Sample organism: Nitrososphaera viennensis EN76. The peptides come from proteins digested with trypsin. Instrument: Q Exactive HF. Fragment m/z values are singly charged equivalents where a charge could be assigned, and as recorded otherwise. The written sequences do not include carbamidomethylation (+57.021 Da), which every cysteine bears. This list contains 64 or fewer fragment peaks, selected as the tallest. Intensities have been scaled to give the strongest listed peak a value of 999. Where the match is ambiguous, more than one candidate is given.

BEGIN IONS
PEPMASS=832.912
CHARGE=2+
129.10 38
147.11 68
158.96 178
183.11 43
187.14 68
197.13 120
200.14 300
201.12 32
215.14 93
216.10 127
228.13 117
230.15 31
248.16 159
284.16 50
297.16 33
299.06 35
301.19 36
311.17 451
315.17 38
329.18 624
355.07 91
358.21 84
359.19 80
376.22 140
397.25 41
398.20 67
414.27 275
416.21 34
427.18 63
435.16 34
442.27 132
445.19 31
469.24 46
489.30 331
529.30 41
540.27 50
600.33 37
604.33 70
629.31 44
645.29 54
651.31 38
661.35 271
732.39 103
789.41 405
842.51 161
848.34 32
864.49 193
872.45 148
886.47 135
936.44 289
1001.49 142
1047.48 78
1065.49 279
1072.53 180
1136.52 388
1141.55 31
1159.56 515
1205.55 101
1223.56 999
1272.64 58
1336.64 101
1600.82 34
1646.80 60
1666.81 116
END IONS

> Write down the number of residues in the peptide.
Length: 16 residues.

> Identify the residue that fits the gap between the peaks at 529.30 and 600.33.
A residue mass of 71.04, that of alanine (A), matches the observed gap of 71.03.

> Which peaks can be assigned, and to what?
* 147.11 = y1 +K
* 248.16 = y2 +T
* 376.22 = y3 +Q
* 489.30 = y4 +I
* 604.33 = y5 +D
* 661.35 = y6 +G
* 732.39 = y7 +A
* 789.41 = y8 +G
* 936.44 = y9 +M(+15.99)
* 1065.49 = y10 +E
* 1136.52 = y11 +A
* 1223.56 = y12 +S
* 1336.64 = y13 +I
* 215.14 = b2 +LT
* 329.18 = b3 +N
* 442.27 = b4 +I
* 529.30 = b5 +S
* 600.33 = b6 +A
* 129.10 = y1-H2O
* 230.15 = y2-H2O
* 358.21 = y3-H2O
* 359.19 = y3-NH3
* 872.45 = y9-CH4SO
* 1001.49 = y10-CH4SO
* 1047.48 = y10-H2O
* 1072.53 = y11-CH4SO
* 1159.56 = y12-CH4SO
* 1205.55 = y12-H2O
* 1272.64 = y13-CH4SO
* 197.13 = b2-H2O
* 311.17 = b3-H2O
* 187.14 = a2
* 301.19 = a3
* 414.27 = a4
* 183.11 = internal IS-H2O
* 200.14 = internal NI-CO
* 201.12 = internal IS
* 216.10 = internal TN
* 228.13 = internal NI
* 297.16 = internal NIS-H2O
* 315.17 = internal NIS
* 416.21 = internal TNIS
* 435.16 = internal SAEM(+15.99)

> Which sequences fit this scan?
LTNISAEM(+15.99)GAGDIQTK, probability 99%